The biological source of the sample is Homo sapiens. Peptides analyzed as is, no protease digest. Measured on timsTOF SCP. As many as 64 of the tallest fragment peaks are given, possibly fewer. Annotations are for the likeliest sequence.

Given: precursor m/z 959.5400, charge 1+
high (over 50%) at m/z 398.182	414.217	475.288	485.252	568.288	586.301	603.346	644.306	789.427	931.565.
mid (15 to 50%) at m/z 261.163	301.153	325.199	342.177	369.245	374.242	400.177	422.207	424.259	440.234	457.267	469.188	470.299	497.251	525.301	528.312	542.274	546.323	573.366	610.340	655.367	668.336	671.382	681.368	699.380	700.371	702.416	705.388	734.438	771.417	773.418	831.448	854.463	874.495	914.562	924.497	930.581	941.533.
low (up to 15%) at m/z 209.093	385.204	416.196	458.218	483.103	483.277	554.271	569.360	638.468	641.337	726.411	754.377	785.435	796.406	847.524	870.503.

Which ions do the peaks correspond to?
[(374.24, "y3 +LNK"), (475.29, "y4 +T"), (546.32, "y5 +A"), (603.35, "y6 +G"), (789.43, "y7 +W"), (414.22, "b4"), (485.25, "b5 +A"), (586.30, "b6 +T"), (699.38, "b7 +L"), (528.31, "y5-18"), (771.42, "y7-18"), (568.29, "b6-18"), (681.37, "b7-18"), (796.41, "b8-17"), (671.38, "a7"), (941.53, "precursor-18"), (416.20, "internal WGAT")]

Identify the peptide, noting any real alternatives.
- AVWGATLNK, 0.99

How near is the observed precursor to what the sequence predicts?
That is an error of +9.5 ppm, since the calculated m/z is 959.5309.

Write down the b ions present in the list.
b4, b5, b6 and b7.

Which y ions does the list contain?
y3, y4, y5, y6 and y7.